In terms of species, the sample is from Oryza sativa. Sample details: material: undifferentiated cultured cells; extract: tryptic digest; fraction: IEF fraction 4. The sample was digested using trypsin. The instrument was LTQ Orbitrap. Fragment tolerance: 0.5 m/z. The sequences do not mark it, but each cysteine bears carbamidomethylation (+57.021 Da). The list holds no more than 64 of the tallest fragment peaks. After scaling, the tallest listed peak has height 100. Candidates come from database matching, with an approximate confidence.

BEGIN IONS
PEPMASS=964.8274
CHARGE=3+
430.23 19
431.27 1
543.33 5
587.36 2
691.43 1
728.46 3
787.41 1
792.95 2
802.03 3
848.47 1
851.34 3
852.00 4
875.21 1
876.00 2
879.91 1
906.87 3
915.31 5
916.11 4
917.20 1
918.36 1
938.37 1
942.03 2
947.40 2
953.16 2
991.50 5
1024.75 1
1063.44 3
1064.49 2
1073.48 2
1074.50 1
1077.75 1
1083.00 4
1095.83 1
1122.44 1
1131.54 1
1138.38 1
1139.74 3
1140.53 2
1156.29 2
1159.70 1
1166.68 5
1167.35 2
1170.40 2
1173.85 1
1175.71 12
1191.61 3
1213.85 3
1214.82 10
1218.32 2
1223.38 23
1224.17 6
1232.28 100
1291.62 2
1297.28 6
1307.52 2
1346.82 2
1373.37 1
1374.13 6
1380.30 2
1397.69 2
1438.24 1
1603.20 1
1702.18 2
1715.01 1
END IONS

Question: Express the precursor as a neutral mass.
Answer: 2891.460 Da, calculated as (m/z − 1.00728) × 3.

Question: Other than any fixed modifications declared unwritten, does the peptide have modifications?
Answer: Modifications to report: none.

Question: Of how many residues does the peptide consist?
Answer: Number of residues: 25.

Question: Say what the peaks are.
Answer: y4 (430.23), y5 +L (543.33), y10 (1063.44), y11 +Q (1191.61), y22^2+ (1297.28), y24^2+ +TV (1397.69), b13^2+ (802.03), b14^2+ +V (851.34), b18^2+ (1083.00), b20^2+ +NA (1175.71), b21^2+ +L (1232.28), y21-H2O^2+ (1214.82), b20-H2O^2+ (1166.68), b21-H2O^2+ or y21^2+ (1223.38), y4 iso1 (431.27)

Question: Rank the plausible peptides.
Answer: VTVFQQPHYLQNFVQSTFNALPADK
Match confidence: very strong

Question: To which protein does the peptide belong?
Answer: phosphoglucomutase (alpha-D-glucose-1,6-bisphosphate-dependent) (OSJNBb0033N16.5, A0A0P0W2Q2), residues 28 to 52.

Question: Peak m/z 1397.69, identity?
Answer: For m/z 1397.69, the assignment is y24^2+: the last 24 residues (TVFQQPHYLQNFVQSTFNALPADK), charge 2+.

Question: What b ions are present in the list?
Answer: b13, b14, b18, b20 and b21.